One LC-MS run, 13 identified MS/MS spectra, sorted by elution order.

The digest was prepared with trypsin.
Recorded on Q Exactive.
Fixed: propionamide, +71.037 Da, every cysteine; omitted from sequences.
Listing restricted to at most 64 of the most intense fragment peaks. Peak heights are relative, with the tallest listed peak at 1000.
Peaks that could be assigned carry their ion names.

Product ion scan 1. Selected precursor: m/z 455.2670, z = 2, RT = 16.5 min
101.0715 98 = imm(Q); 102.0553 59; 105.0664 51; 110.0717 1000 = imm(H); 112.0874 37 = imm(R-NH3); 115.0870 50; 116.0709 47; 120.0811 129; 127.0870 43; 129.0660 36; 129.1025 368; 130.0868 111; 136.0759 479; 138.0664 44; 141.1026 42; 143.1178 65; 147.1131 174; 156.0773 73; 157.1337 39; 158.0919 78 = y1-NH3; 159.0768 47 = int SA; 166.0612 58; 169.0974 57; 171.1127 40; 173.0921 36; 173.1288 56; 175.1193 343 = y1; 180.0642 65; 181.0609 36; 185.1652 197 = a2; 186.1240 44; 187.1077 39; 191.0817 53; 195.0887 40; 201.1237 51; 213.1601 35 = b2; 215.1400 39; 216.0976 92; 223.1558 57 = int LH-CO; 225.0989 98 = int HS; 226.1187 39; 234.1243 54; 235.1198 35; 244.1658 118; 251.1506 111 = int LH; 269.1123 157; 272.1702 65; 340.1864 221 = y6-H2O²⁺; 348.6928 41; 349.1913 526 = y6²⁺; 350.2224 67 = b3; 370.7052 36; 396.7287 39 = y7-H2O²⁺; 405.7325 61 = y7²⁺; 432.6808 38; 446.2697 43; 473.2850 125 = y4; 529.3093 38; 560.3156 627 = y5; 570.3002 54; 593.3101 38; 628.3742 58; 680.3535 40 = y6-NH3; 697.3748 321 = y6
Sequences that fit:
* VLHSAQVR (secure)
Elemental formula: C39H68N14O11
Share of listed intensity explained: 55%
Stretches of unproven order: A5-V7

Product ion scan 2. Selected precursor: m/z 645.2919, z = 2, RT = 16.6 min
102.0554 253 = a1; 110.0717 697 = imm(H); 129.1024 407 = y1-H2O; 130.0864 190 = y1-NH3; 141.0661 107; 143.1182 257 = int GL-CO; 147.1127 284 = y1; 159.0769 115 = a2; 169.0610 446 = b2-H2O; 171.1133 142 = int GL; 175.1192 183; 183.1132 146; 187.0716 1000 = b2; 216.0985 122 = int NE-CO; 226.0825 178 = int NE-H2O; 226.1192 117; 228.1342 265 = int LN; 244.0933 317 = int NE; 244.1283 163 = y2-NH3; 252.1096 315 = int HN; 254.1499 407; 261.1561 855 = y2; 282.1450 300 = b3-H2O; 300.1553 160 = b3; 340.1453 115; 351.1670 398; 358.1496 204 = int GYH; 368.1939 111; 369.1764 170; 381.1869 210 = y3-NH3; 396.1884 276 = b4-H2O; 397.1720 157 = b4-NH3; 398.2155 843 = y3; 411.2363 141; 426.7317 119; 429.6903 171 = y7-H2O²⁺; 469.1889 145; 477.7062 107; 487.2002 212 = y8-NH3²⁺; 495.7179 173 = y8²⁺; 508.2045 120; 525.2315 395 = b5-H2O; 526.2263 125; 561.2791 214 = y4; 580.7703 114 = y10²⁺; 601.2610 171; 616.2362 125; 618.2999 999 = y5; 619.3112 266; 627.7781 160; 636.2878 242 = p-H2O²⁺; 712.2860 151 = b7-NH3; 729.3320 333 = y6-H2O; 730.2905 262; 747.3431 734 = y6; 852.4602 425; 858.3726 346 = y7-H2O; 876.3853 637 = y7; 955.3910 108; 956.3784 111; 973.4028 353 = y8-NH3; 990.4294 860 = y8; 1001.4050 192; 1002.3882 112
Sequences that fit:
* EGLNEEGYHNK (secure)
Elemental formula: C54H80N16O21
Share of listed intensity explained: 76%
Stretches of unproven order: none

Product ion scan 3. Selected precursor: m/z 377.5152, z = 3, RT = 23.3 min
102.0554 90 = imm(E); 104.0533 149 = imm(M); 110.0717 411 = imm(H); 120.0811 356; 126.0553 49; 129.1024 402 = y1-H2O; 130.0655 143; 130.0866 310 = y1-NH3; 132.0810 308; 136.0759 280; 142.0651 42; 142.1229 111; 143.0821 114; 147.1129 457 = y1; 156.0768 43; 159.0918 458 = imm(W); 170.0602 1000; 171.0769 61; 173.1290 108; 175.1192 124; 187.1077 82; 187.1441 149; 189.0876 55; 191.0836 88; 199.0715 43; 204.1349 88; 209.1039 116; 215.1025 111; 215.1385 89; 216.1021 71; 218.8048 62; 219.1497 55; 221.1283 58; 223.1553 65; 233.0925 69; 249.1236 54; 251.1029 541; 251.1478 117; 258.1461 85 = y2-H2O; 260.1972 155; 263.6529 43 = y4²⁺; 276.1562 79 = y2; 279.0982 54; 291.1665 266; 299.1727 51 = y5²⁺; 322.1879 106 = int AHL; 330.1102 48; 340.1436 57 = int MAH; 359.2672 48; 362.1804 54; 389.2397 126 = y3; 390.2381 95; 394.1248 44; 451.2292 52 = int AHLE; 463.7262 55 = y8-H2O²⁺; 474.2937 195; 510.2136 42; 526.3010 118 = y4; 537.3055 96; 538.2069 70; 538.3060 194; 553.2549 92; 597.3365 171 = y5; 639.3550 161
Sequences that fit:
* WESMAHLEK (secure)
Elemental formula: C50H75N13O15S
Share of listed intensity explained: 34%
Stretches of unproven order: W1-M4

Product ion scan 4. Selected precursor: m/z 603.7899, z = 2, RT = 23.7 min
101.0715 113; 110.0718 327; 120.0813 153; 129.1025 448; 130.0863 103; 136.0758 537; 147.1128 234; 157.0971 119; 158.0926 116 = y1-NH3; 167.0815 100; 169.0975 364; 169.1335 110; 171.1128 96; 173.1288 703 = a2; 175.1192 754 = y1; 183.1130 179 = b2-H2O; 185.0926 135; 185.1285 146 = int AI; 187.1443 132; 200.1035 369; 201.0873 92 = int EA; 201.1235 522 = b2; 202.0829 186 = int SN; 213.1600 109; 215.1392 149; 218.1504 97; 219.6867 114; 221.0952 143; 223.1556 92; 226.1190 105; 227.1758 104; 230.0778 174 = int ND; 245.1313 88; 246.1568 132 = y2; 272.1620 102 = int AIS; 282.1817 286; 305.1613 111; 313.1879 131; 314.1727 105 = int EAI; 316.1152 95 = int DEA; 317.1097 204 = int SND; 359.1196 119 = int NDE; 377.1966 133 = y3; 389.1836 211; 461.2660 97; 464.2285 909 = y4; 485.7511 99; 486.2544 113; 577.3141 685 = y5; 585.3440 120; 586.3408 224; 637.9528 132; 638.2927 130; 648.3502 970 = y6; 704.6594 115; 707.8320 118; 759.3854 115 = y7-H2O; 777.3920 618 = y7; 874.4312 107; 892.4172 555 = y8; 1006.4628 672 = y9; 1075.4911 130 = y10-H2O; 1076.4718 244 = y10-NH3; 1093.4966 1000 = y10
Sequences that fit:
* ISNDEAISMAR (probable)
Elemental formula: C48H83N15O19S
Share of listed intensity explained: 60%
Stretches of unproven order: none

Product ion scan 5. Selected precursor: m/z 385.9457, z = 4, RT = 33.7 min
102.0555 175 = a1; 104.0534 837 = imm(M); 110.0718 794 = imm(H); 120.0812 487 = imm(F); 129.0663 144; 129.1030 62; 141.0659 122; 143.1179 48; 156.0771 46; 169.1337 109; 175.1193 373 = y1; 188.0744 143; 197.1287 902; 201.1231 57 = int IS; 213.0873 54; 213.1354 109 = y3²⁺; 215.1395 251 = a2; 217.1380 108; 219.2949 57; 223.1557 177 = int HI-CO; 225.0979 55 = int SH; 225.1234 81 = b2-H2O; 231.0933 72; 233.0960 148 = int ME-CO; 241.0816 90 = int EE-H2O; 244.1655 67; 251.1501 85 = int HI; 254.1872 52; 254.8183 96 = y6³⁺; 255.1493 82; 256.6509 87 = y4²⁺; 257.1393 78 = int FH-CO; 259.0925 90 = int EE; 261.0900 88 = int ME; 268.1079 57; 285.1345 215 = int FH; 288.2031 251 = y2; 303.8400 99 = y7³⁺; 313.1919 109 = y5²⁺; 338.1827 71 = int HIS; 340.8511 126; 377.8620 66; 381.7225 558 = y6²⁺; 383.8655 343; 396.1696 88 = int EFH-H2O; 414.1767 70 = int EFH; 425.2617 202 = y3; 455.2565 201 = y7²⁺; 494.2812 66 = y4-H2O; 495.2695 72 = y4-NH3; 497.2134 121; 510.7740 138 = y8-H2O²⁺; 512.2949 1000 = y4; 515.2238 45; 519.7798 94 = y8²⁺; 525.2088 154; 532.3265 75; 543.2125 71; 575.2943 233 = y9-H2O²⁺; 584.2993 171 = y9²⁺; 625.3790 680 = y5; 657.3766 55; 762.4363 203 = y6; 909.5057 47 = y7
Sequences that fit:
* ELMEEFHISHLR (secure)
Elemental formula: C68H105N19O20S
Share of listed intensity explained: 73%
Stretches of unproven order: E1-M3

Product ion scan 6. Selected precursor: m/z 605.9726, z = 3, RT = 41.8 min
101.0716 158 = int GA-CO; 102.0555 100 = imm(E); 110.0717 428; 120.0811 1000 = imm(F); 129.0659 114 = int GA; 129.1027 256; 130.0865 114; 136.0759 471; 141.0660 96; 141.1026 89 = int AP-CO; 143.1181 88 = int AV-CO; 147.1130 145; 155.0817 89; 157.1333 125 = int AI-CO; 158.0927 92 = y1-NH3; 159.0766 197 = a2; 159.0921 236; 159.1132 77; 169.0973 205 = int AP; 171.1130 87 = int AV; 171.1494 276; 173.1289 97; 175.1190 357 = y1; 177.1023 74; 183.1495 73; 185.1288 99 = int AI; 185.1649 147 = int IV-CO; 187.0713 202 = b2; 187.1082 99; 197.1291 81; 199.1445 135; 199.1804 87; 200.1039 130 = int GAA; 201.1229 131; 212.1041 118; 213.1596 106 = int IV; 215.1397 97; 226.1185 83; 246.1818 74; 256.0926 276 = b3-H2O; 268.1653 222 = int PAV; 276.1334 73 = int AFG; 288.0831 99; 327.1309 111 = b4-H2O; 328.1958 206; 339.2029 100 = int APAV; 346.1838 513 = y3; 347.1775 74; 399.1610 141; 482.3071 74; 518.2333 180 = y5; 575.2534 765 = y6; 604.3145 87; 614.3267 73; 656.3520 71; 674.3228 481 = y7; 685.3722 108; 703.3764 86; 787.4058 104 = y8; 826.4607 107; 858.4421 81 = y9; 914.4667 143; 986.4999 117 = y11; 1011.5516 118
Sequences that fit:
* GESAPAVAFGAAIVGGDNGR (probable)
Elemental formula: C77H122N24O27
Share of listed intensity explained: 57%
Stretches of unproven order: G1-E2, S3-F9, G10-A11, G16-D17, N18-G19

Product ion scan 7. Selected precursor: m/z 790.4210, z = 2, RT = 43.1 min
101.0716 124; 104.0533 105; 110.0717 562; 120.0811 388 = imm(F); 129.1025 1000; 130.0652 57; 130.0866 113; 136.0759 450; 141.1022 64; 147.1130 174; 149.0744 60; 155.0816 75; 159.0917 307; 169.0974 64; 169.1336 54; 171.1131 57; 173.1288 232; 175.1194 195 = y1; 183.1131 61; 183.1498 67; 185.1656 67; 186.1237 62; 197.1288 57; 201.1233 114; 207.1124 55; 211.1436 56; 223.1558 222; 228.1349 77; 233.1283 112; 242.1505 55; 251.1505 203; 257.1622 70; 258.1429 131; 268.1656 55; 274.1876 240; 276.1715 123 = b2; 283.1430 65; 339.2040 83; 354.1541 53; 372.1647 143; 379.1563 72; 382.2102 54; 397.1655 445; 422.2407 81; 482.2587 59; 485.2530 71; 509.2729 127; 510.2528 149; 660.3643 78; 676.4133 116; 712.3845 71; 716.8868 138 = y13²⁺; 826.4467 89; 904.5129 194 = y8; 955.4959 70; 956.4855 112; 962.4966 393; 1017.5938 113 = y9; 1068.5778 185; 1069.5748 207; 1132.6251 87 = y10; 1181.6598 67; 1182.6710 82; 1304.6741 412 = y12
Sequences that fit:
* FKGDDILDTISLSR (probable)
Elemental formula: C69H114N18O24
Share of listed intensity explained: 17%
Stretches of unproven order: G3-D4, L7-S13

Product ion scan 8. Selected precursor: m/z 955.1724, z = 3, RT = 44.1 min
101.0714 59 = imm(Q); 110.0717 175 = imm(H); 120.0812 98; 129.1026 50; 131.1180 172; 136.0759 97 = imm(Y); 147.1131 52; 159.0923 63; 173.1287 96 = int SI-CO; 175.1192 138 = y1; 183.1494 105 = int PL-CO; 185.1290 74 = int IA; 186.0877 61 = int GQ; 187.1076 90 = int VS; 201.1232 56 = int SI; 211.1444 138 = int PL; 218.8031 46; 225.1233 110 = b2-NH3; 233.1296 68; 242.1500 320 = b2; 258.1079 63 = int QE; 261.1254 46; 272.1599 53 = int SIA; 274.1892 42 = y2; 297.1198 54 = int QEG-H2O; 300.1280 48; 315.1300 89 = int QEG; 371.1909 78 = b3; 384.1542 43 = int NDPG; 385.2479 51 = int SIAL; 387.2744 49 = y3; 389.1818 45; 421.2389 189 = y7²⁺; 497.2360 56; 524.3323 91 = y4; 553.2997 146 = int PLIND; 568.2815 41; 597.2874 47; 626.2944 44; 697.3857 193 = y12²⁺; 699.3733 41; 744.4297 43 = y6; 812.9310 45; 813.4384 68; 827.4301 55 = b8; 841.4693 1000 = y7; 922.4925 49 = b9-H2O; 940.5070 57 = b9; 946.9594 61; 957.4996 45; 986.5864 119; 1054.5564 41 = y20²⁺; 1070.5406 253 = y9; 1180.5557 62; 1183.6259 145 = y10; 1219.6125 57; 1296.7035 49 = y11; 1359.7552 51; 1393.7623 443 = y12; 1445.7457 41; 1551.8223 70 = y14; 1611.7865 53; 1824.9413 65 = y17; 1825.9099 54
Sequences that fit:
* LQEGQSIALVSDAGTPLINDPGYHLVR (secure)
Elemental formula: C126H203N35O41
Share of listed intensity explained: 76%
Stretches of unproven order: L1-Q2, G4-I7, S11-A13, G14-T15, N19-D20, G22-Y23

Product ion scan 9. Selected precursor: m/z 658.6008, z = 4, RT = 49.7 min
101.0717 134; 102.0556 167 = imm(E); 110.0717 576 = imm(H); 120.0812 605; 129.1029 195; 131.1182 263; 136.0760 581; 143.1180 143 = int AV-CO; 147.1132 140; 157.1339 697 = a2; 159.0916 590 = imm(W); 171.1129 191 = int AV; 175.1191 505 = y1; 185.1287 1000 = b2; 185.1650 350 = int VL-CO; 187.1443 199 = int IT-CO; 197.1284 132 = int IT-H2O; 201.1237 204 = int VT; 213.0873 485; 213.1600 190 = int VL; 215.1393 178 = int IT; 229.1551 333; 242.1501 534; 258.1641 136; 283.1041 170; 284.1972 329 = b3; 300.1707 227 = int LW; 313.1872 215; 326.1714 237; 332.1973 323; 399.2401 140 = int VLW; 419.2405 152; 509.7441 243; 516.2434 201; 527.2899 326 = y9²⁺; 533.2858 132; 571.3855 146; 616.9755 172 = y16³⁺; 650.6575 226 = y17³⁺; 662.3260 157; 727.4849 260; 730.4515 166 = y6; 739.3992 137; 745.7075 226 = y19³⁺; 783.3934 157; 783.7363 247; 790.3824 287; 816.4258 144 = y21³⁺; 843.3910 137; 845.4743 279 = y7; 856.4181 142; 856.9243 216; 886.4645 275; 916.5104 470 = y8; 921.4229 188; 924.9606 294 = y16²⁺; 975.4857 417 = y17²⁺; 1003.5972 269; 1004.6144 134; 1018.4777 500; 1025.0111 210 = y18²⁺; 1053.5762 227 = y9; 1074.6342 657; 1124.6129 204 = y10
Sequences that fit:
* LAVLWVTHDTEEIAHADEVITLR (secure)
Elemental formula: C118H187N31O37
Share of listed intensity explained: 51%
Stretches of unproven order: L1-A2, H8-I13, E18-L22
Probably mixed in: SSNNLLPDLPMQENPFR, 3+, precursor 657.99. Ions: y3 419.24, b5 516.24, y4 533.29, y5 662.33, y6 790.38, y7 921.42, y8 1018.48

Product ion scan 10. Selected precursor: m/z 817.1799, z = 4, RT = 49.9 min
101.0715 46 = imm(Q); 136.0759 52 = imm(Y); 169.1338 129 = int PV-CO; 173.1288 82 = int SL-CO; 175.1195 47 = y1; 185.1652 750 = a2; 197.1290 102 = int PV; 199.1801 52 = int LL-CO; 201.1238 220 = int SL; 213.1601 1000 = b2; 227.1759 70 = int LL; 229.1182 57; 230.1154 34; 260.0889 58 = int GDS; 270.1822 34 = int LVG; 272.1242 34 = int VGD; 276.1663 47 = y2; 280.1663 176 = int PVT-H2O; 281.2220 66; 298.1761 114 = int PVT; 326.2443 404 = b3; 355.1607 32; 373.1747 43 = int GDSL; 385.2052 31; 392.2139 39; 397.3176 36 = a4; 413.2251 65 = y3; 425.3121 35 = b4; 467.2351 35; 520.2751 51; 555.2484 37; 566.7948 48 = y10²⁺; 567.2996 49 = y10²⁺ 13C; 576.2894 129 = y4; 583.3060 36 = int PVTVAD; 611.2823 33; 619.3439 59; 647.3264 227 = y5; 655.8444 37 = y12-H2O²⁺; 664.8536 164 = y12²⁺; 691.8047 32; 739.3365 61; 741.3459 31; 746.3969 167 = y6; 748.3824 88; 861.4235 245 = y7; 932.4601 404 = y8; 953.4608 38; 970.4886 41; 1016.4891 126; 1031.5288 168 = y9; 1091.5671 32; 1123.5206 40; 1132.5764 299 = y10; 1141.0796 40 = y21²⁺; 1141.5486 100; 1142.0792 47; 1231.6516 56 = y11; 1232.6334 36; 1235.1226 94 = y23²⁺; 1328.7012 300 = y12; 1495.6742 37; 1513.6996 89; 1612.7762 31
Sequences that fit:
* VLLVGDSLGMTLQGHDSTLPVTVADVAYHTR (secure)
Elemental formula: C143H233N39O46S
Share of listed intensity explained: 82%
Stretches of unproven order: V1-L2, G5-L8, G9-M10, T11-L19

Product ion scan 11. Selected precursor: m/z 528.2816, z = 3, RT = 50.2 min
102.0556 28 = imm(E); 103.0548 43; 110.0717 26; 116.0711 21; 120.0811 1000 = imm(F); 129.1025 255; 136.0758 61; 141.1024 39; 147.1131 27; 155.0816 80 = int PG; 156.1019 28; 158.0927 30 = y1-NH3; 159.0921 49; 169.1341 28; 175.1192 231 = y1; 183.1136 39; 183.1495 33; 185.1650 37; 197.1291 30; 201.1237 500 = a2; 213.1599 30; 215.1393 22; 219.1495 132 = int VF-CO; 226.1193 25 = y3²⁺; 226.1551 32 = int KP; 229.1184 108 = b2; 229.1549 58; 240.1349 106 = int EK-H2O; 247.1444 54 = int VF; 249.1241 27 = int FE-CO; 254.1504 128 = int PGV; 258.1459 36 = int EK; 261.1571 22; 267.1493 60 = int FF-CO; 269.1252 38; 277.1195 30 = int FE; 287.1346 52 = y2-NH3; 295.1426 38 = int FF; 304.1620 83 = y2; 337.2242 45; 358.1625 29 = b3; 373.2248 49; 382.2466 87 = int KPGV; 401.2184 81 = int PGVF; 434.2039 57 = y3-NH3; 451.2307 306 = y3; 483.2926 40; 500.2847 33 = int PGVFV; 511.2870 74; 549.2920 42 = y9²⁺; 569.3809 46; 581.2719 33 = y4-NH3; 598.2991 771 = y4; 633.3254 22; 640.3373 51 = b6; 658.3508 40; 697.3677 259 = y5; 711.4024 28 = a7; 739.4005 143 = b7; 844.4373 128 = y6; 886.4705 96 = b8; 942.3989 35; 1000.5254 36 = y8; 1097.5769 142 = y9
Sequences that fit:
* DLEKPGVFVFFER (secure)
Elemental formula: C76H111N17O20
Share of listed intensity explained: 81%
Stretches of unproven order: D1-L2

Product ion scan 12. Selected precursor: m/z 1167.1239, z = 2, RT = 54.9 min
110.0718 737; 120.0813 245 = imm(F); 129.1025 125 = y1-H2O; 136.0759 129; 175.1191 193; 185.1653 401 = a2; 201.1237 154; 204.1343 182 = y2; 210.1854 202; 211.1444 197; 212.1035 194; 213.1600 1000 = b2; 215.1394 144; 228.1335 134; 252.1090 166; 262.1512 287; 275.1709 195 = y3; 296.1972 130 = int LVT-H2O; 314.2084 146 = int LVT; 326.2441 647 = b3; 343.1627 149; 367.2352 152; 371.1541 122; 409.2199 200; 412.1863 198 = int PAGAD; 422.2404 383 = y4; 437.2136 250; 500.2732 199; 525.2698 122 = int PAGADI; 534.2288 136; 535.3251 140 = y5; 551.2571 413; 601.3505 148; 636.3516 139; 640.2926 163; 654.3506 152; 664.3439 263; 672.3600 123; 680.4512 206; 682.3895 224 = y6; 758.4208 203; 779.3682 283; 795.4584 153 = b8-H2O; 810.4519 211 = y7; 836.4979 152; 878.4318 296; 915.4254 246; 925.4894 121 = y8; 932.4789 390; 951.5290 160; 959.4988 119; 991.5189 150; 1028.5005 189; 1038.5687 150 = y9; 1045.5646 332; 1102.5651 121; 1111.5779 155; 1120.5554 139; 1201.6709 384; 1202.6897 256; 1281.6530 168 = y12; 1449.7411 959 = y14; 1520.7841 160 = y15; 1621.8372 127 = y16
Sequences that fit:
* LVLVTDATAPAGADIDQFIFAGK (secure)
Elemental formula: C107H169N25O33
Share of listed intensity explained: 41%
Stretches of unproven order: L1-V2, V4-A7, P10-A11, G12-D14, G22-K23

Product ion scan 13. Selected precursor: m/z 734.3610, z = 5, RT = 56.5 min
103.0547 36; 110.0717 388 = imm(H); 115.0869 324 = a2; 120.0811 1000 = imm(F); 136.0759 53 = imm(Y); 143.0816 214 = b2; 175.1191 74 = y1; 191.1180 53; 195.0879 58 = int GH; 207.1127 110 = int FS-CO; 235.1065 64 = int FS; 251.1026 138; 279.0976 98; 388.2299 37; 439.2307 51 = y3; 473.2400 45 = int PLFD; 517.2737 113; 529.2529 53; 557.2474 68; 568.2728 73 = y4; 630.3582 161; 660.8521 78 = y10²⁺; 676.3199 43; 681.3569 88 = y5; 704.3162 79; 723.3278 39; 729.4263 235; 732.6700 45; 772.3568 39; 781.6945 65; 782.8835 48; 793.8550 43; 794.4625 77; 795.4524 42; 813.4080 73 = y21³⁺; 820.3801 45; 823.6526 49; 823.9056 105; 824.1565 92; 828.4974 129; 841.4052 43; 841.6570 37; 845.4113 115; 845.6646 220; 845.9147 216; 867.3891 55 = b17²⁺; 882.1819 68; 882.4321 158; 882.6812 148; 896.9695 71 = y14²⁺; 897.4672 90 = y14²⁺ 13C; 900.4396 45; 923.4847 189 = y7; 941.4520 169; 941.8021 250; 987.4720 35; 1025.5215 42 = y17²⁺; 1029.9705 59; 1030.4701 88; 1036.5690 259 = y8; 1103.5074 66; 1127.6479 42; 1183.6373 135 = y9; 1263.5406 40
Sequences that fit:
* AAFSFQGHPEASPGPHDAAPLFDHFIELIETYR (probable)
Elemental formula: C170H239N43O49
Share of listed intensity explained: 49%
Stretches of unproven order: F3-S12, P13-H16, P20-D23, E27-L28, T31-Y32